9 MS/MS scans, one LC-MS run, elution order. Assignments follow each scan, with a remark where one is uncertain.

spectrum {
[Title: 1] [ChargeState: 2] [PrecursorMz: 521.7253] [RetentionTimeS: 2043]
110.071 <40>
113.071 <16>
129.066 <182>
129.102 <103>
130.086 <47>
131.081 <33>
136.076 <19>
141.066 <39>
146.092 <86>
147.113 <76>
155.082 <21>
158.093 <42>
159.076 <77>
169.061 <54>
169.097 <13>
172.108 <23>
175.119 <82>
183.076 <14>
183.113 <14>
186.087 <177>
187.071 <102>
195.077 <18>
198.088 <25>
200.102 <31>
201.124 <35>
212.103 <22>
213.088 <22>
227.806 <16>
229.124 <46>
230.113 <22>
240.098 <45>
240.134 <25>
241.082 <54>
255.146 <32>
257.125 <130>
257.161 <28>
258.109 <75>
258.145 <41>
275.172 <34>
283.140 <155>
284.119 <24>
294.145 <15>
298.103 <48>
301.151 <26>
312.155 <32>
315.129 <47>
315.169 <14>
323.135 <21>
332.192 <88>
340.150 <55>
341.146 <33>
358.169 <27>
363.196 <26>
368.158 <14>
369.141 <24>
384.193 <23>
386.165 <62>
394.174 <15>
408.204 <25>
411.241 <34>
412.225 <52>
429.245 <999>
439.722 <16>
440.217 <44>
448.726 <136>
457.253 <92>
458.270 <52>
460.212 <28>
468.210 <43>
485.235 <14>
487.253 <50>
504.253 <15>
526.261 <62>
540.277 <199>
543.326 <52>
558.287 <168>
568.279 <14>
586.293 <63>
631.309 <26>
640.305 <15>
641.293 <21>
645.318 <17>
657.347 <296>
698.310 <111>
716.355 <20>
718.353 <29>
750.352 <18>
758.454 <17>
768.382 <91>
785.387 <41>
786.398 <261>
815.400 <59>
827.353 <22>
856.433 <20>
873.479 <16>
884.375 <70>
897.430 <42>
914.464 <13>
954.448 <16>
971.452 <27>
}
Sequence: ASGEGDYSTR (good)
Share of listed intensity explained: 11% | Protein's organism: Mus musculus | Peptide ends: one end was not made by the enzyme | Residues whose order the peaks leave open: A1-S2, S8-T9
Explained peaks:
131.08 a2
136.08 immonium Y
141.07 b2-H2O
158.09 y1-NH3
159.08 b2
175.12 y1
198.09 b3-H2O
341.15 y6-NH3(2+)
363.20 y3
526.26 y4
641.29 y5
698.31 y6
827.35 y7
884.38 y8

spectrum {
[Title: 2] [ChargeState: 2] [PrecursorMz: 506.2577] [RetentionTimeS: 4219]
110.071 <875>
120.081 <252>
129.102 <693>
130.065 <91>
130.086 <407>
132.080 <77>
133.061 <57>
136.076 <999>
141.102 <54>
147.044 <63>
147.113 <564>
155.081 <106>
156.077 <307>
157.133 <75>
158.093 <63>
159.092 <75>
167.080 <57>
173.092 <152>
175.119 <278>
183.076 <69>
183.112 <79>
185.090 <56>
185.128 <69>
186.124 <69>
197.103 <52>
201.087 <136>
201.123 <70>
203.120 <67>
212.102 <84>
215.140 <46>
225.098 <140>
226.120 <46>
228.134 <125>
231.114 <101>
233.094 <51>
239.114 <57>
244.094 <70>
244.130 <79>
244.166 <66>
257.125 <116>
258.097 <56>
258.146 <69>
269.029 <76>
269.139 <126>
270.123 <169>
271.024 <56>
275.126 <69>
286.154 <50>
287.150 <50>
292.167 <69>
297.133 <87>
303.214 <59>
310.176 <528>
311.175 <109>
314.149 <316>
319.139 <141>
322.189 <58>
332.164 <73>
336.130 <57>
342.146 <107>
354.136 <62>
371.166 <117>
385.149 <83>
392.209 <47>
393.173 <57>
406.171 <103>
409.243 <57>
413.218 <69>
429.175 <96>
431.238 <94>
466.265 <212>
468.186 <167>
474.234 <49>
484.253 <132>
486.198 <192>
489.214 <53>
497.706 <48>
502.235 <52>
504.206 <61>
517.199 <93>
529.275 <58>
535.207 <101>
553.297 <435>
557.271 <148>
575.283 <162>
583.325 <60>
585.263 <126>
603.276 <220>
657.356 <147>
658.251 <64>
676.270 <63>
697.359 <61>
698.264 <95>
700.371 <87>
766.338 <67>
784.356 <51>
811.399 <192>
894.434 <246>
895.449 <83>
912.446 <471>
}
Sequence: VET[Dehydrated]FSGVYK (tentative); else VE[Dehydrated]TFSGVYK (speculative); else VTE[Dehydrated]FSGVYK (speculative)
Protein's organism: Mus musculus
Explained peaks under the best match:
120.08 immonium F
129.10 y1-H2O
130.09 y1-NH3
136.08 immonium Y
147.11 y1
201.12 a2
226.12 internal SGV-H2O
244.13 internal SGV
292.17 y2-H2O
310.18 y2
392.21 y7(2+)
409.24 y3
466.27 y4
553.30 y5
575.28 a6
585.26 b6-H2O
603.28 b6
700.37 y6
894.43 y8-H2O
912.45 y8

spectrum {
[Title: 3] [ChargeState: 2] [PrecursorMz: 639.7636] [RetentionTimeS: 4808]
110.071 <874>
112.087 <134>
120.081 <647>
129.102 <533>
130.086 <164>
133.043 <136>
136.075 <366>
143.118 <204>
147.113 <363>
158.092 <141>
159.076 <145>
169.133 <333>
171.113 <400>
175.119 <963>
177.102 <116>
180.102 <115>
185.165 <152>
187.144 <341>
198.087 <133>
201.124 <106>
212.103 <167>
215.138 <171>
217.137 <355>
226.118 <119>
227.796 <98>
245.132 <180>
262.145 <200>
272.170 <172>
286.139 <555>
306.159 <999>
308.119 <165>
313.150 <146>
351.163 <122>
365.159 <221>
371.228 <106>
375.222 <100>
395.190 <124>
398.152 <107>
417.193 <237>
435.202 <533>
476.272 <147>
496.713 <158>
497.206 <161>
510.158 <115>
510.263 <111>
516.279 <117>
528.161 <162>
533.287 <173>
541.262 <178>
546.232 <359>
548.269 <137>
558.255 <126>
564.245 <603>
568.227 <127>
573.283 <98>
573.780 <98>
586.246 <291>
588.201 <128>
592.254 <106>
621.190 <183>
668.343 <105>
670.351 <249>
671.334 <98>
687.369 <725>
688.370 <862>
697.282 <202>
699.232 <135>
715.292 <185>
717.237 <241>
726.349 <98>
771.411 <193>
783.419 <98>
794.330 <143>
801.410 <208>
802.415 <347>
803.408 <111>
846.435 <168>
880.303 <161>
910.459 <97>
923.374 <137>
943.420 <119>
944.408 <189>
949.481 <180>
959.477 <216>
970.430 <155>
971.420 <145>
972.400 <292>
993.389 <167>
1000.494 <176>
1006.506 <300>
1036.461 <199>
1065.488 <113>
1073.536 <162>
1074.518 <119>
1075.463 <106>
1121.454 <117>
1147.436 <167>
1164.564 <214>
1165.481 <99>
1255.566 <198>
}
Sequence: LGDLYEEEMR plus an aluminium ion in place of three protons (+23.958 Da), site not determined (good)
Protein's organism: Mus musculus
Explained peaks:
112.09 immonium R-NH3
136.08 immonium Y
143.12 a2
158.09 y1-NH3
171.11 b2
175.12 y1
286.14 b3
306.16 y2
417.19 y3-H2O
435.20 y3
497.21 y7(2+)
546.23 y4-H2O
564.25 y4
697.28 b6-H2O
699.23 y5-H2O
715.29 b6
717.24 y5
880.30 y6
993.39 y7
1147.44 y9-H2O

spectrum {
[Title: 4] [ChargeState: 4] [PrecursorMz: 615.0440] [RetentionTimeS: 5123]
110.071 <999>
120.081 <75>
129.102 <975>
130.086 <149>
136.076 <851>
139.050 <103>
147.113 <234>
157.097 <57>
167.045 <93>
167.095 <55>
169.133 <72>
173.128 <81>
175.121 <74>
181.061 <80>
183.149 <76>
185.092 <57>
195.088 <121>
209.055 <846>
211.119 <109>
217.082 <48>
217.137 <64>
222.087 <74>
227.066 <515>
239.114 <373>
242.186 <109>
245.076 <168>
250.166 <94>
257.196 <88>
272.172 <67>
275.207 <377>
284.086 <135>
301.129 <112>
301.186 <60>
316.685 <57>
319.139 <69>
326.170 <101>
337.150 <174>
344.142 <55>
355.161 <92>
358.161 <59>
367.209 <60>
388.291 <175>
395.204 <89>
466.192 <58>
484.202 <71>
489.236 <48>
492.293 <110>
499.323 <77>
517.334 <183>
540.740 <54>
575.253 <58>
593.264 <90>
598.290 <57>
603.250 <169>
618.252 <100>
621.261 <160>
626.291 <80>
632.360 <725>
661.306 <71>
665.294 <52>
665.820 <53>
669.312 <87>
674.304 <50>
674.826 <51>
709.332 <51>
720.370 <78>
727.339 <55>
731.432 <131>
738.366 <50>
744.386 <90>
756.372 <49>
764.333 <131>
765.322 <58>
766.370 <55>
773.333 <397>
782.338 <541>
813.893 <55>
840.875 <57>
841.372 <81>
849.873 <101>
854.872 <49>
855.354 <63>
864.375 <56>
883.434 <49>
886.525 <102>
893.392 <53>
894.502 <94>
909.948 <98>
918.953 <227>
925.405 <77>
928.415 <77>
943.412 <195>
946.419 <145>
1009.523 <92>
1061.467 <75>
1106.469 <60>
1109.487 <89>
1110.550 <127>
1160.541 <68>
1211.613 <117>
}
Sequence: EN[Ammonia-loss]GVTHPIDYHTTDYVDEIKK (fair)
Explained peaks:
110.07 immonium H
129.10 y1-H2O
130.09 y1-NH3
136.08 immonium Y
147.11 y1
157.10 internal GV
209.06 b2-H2O
211.12 internal TH-CO
217.08 internal TD
227.07 b2
239.11 internal TH
242.19 internal IK
245.08 internal DE
250.17 y4-H2O(2+)
257.20 y2-H2O
275.21 y2
284.09 b3
301.13 internal YH
316.69 y5(2+)
326.17 internal PID
344.14 internal VDE
355.16 internal N[Ammonia-loss]GVT
358.16 internal DEI
388.29 y3
395.20 internal GVTH
466.19 b5-H2O
484.20 b5
489.24 internal PIDY
499.32 y4-H2O
517.33 y4
593.26 a6
603.25 b6-H2O
621.26 b6
626.29 internal PIDYH
632.36 y5
665.29 b12-H2O(2+)
674.30 b12(2+)
727.34 internal PIDYHT
731.43 y6
756.37 y12(2+)
773.33 b14-H2O(2+)
782.34 b14(2+)
854.87 b15-H2O(2+)
855.35 b15-NH3(2+)
909.95 y15-H2O(2+)
918.95 y15(2+)
928.42 b9-H2O
946.42 b9
1009.52 y8
1109.49 b10
1211.61 y10

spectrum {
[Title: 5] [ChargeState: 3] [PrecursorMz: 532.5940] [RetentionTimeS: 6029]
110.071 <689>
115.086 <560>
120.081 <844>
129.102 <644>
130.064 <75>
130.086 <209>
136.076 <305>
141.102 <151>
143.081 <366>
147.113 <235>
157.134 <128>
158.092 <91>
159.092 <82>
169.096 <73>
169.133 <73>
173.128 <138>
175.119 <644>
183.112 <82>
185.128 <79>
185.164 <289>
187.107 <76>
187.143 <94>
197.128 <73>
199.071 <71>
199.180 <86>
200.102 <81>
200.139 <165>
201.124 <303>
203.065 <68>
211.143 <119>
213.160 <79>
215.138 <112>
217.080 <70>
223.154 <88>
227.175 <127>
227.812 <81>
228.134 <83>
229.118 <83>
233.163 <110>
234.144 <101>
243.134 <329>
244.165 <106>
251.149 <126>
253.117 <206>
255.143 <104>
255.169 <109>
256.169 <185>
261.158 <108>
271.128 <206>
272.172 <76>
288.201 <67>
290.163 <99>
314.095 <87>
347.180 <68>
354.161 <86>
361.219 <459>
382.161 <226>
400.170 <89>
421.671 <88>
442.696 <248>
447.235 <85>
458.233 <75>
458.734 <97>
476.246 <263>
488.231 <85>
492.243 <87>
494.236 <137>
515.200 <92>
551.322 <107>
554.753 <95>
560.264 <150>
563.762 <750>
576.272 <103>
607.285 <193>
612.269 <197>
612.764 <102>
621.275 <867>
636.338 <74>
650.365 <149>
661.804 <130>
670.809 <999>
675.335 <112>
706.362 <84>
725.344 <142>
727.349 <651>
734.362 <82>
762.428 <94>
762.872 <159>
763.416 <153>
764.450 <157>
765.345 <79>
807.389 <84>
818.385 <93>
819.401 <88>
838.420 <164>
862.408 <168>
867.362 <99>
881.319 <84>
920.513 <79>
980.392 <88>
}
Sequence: AALVDLEPGTMDSVR + a sodium ion in place of a proton (+21.982 Da) (site open) (good)
Protein's organism: Mus musculus
Explained peaks:
115.09 a2
143.08 b2
158.09 y1-NH3
175.12 y1
256.17 b3
361.22 y3
458.23 y4-H2O
476.25 y4
554.75 y10-H2O(2+)
563.76 y10(2+)
607.29 y5
612.27 y11-H2O(2+)
612.76 y11-NH3(2+)
621.28 y11(2+)
661.80 y12-H2O(2+)
670.81 y12(2+)
727.35 y13(2+)
734.36 b7
762.87 y14(2+)
862.41 y8

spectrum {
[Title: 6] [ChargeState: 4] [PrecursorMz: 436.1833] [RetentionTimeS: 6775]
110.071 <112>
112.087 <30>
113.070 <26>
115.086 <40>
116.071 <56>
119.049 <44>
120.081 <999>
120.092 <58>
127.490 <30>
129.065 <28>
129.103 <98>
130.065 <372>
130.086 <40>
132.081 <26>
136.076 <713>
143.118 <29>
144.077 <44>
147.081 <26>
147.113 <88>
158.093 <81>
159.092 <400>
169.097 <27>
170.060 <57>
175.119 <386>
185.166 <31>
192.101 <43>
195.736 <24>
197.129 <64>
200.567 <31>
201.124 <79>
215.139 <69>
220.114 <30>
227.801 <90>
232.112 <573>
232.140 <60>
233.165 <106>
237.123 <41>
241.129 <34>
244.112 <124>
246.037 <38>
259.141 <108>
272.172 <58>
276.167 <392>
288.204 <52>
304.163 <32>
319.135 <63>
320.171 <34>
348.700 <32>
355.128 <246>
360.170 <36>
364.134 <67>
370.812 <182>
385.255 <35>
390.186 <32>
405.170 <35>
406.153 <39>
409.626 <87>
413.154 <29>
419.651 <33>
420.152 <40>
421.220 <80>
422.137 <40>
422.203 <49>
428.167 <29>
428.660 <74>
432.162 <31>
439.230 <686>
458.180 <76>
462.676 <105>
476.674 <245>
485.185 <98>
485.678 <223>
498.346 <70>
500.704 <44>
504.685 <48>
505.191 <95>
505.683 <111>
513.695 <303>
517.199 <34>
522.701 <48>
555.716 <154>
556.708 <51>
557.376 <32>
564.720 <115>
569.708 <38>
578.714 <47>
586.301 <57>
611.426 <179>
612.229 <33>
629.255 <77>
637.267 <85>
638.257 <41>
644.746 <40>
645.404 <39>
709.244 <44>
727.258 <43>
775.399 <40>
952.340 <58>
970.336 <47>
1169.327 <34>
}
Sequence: ELAPYDENWFYTR and a calcium ion in place of two protons (+37.947 Da), position not fixed by the fragments (good)
Protein's organism: Mus musculus
Explained peaks:
112.09 immonium R-NH3
120.08 immonium F
136.08 immonium Y
158.09 y1-NH3
159.09 immonium W
175.12 y1
259.14 y2-NH3
276.17 y2
421.22 y3-H2O
422.20 y3-NH3
439.23 y3
505.19 internal PYDE
586.30 y4
612.23 b5
709.24 b6-H2O
727.26 b6
952.34 b8-H2O
970.34 b8

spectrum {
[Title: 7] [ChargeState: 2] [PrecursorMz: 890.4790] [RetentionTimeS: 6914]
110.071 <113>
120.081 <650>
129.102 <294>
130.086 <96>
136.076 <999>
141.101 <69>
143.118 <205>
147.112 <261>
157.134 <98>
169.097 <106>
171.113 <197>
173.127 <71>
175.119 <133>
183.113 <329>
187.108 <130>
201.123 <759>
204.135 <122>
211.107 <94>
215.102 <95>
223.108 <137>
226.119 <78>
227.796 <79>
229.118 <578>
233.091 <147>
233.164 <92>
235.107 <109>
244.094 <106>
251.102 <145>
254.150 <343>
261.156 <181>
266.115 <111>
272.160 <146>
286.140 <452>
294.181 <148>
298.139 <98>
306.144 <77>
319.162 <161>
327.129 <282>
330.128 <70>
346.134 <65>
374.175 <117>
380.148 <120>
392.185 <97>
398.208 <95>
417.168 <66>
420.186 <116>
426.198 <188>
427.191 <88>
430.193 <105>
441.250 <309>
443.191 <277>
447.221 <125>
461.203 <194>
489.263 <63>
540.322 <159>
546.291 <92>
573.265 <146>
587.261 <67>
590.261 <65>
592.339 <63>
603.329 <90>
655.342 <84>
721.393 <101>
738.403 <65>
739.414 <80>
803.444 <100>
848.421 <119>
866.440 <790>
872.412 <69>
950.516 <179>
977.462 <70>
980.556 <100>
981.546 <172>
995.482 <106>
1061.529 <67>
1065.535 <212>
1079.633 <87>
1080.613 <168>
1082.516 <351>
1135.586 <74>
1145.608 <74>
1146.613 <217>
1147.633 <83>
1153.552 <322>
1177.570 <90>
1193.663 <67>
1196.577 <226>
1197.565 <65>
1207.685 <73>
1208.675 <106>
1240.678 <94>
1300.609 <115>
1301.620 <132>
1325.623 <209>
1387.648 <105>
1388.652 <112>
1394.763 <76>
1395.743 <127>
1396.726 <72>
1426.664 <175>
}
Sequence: GLDVDSLVIEHIQ[Deamidated]VNK (fair); else GLDVDSLVIEHIQVN[Deamidated]K (speculative)
Too few site-determining ions to place the modification firmly.
Protein's organism: Mus musculus
Explained peaks under the best match:
110.07 immonium H
129.10 y1-H2O
130.09 y1-NH3
143.12 a2
147.11 y1
171.11 b2
261.16 y2
286.14 b3
489.26 y4
587.26 b6
739.41 y6
981.55 y8
1080.61 y9
1395.74 y12

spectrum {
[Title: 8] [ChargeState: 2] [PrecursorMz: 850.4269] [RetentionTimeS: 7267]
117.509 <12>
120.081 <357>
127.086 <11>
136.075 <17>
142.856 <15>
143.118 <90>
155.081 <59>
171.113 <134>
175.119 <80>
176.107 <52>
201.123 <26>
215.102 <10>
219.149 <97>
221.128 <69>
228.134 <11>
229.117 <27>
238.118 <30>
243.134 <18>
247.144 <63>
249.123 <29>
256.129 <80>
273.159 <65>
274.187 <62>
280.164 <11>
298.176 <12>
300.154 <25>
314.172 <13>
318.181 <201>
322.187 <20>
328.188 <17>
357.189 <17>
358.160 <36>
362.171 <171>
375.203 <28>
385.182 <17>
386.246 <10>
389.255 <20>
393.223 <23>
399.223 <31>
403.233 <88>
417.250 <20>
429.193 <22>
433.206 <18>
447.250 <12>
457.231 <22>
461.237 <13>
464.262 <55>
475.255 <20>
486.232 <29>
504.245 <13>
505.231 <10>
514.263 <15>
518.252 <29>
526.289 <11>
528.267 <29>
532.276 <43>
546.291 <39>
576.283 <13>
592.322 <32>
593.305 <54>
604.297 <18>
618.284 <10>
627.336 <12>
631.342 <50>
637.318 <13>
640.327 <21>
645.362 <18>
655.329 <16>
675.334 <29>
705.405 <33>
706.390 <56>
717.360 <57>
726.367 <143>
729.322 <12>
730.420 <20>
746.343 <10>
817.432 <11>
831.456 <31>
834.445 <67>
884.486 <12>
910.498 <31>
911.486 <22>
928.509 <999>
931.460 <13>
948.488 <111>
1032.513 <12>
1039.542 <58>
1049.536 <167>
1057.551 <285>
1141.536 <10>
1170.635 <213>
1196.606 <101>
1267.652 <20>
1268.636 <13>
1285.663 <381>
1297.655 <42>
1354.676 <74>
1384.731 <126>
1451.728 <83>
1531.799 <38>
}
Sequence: FTPGTFTNQIQ[Deamidated]AAFR (good)
Share of listed intensity explained: 33% | Protein's organism: Mus musculus | Residues whose order the peaks leave open: F1-T2
Explained peaks:
120.08 immonium F
175.12 y1
221.13 a2
238.12 internal TPG-H2O
249.12 b2
256.13 internal TPG
314.17 internal IQ[Deamidated]A
318.18 a3
322.19 y2
385.18 b4-H2O
393.22 y3
464.26 y4
486.23 b5-H2O
504.25 b5
576.28 y5-NH3
593.31 y5
618.28 internal PGTFTN
640.33 y11-H2O(2+)
706.39 y6
717.36 y13-H2O(2+)
726.37 y13(2+)
834.45 y7
931.46 y8-NH3
948.49 y8
1032.51 y9-NH3
1049.54 y9
1196.61 y10
1297.66 y11
1354.68 y12
1451.73 y13

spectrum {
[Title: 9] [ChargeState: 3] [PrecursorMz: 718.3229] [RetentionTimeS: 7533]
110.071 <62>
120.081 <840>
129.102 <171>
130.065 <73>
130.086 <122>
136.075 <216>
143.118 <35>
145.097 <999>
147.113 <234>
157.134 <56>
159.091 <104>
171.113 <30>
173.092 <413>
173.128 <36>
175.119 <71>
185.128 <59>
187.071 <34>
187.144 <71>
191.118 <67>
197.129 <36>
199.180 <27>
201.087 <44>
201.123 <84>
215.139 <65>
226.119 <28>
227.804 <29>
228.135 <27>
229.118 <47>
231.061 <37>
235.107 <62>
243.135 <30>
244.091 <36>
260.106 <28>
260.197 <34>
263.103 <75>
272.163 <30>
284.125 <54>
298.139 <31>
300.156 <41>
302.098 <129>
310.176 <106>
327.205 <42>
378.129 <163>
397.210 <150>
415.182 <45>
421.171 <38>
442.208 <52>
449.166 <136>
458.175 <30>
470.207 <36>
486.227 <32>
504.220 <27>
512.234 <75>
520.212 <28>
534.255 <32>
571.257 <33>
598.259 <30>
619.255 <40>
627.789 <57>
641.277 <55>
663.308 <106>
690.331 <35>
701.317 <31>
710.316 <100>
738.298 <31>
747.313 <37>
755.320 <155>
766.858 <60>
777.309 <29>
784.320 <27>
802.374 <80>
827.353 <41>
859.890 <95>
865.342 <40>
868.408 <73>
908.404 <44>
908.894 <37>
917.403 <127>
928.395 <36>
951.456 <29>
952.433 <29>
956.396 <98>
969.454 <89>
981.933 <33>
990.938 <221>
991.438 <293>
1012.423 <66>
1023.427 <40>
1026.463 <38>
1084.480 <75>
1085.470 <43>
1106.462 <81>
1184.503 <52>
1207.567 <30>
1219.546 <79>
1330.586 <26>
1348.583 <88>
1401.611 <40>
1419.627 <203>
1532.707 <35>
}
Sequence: TAFDDAIAELDTLNEDSYK + a sodium ion in place of a proton (+21.982 Da) (site open) (good)
Protein's organism: Mus musculus
Explained peaks:
120.08 immonium F
129.10 y1-H2O
130.09 y1-NH3
136.08 immonium Y
145.10 a2
147.11 y1
157.13 internal AI-CO
173.09 b2
185.13 internal AI
187.07 internal DA
187.14 internal TL-CO
197.13 internal TL-H2O
201.09 internal AE
215.14 internal TL
228.14 internal LN
231.06 internal DD
235.11 internal FD-CO
243.14 internal EL
244.09 internal NE
263.10 internal FD
300.16 internal DAI
302.10 internal DDA
310.18 y2
378.13 internal FDD
397.21 y3
415.18 internal DDAI
449.17 internal AFDD
512.23 y4
641.28 y5
701.32 y12-H2O(2+)
710.32 y12(2+)
738.30 y6-NH3
755.32 y6
766.86 y13(2+)
802.37 y14(2+)
859.89 y15(2+)
868.41 y7
908.40 y16-H2O(2+)
908.89 y16-NH3(2+)
917.40 y16(2+)
952.43 y8-NH3
969.45 y8
981.93 y17-H2O(2+)
990.94 y17(2+)
991.44 y17(2+) 13C
1026.46 y18(2+)
1106.46 y9
1184.50 b11
1219.55 y10
1330.59 y11-H2O
1348.58 y11
1401.61 y12-H2O
1419.63 y12
1532.71 y13

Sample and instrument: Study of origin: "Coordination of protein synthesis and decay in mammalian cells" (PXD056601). The sample analysed here came from Mus musculus. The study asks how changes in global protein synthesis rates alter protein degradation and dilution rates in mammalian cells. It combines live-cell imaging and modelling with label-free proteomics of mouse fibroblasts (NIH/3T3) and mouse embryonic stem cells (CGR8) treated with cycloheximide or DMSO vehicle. FASP digestion (TCEP reduction, iodoacetamide alkylation, trypsin/LysC), C18 StageTip desalting; nanoLC on 50 cm C18 column, 150 min gradient, Orbitrap Exploris 480, data-dependent HCD acquisition, label-free quantification. Digested with trypsin. Spectra from Orbitrap Exploris 480, fragmentation method HCD.